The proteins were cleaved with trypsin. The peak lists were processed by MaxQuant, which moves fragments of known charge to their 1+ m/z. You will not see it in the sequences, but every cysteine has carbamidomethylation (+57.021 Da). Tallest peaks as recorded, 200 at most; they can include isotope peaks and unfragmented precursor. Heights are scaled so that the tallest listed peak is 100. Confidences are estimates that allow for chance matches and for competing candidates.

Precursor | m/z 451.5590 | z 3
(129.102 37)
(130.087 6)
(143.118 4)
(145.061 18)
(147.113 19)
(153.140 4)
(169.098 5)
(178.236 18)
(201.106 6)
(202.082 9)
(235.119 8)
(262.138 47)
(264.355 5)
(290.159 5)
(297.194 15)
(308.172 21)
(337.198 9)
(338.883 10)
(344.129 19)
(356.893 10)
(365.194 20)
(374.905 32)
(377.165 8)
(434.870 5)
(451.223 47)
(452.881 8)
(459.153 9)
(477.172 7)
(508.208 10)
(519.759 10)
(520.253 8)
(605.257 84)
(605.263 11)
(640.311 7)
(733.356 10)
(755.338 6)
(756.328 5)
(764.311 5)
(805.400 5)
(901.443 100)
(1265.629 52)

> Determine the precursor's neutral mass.
The expression (m/z − 1.00728) × 3 evaluates to 1351.655 Da.

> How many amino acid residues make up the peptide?
13 residues in total.

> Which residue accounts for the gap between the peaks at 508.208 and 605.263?
The spacing of 97.055 matches proline (P), whose residue mass is 97.053.

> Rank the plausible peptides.
SGGIHPAKPMDDK (confidence 0.99)

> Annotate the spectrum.
129.102 y1-H2O
130.087 y1-NH3
145.061 b2
147.113 y1
169.098 int(PA)
202.082 b3
235.119 int(HP)
262.138 y2
297.194 int(PAK)
308.172 int(GIH)
344.129 int(PMD)
365.194 int(GGIH)
377.165 y3
459.153 int(PMDD)
508.208 y4
519.759 y9 2+
605.263 y5
640.311 int(PAKPMD)
733.356 y6
901.443 y8
1265.629 y12

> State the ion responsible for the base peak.
That peak, m/z 901.443, is y8: the last 8 residues (PAKPMDDK), charge 1+.

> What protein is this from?
Zinc finger CCCH domain-containing protein 15 (LOC118272587, A0A9R0D943, Spodoptera frugiperda), residues 55 to 67; it is shared, with other genes numbering 2.